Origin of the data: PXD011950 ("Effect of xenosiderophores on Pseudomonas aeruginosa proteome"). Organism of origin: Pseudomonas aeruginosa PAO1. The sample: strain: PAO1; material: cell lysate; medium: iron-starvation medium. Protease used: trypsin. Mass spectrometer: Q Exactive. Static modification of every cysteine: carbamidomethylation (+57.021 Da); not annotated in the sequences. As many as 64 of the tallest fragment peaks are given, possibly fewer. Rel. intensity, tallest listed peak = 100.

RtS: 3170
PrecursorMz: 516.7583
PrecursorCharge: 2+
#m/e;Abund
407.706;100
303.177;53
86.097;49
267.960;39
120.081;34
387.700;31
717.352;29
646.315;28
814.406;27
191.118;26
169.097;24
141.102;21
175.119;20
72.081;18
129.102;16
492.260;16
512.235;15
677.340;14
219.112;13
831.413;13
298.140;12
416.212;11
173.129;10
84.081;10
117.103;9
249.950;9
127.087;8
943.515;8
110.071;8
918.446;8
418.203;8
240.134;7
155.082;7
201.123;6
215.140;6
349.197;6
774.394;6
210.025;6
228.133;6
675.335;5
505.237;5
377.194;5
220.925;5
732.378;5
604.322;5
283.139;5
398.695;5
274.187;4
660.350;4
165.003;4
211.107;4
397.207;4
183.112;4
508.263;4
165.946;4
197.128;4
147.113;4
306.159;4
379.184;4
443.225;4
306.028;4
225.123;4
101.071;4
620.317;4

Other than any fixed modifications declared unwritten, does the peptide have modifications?
No modification to report.

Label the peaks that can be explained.
72.081: imm. V, 101.071: imm. Q, 120.081: imm. F, 141.102: internal AP-CO, 169.097: internal AP, 175.119: y1, 191.118: a2, 219.112: b2, 240.134: internal APA, 298.140: internal PAE, 303.177: y2, 397.207: internal PAEV, 407.706: y7^2, 418.203: y3, 443.225: y8^2, 512.235: internal PAEVD, 646.315: y5, 717.352: y6, 814.406: y7

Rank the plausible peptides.
#1 FAPAEVDQR (almost certain, 99%)

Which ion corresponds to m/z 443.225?
That's y8^2 at m/z 443.225, in other words the last 8 residues (APAEVDQR), charge 2+.

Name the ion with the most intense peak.
Identity of m/z 407.706: y7^2 - the last 7 residues (PAEVDQR), charge 2+.

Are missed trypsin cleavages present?
None were missed.

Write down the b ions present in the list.
b2.